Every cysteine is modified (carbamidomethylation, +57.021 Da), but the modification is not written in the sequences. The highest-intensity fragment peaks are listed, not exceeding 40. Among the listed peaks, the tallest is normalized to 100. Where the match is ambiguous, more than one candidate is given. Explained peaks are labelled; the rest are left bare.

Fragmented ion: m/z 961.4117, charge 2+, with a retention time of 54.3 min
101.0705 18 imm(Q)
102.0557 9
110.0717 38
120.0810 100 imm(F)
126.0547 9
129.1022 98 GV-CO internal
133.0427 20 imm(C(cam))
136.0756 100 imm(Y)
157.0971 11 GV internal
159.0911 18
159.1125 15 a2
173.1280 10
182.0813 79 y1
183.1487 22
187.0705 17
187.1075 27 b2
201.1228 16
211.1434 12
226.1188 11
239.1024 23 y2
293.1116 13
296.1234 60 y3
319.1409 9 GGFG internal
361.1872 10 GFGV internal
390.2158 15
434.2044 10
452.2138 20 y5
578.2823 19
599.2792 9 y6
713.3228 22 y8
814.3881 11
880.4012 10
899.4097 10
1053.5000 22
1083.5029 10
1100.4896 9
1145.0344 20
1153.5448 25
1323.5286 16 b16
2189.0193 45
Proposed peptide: SVAGSCQGGGYGGAGGFGVGGY, probability 0.90
Modified residues: only the fixed ones | Molecular formula: C81H116N24O29S | Calculated mass: 1920.8061 Da | Error: +1.4 ppm | Explained intensity: 62% | Protein's organism: Mus musculus

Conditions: Species of origin: Mus musculus. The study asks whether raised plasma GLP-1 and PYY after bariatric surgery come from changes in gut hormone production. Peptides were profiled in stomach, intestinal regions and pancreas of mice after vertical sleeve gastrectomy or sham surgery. Sample conditions: extract: 80% acetonitrile supernatant, HLB solid phase extraction, reduced and alkylated peptides. The peptides under study were measured in the absence of a protease digestion step. The spectra were recorded on Q Exactive.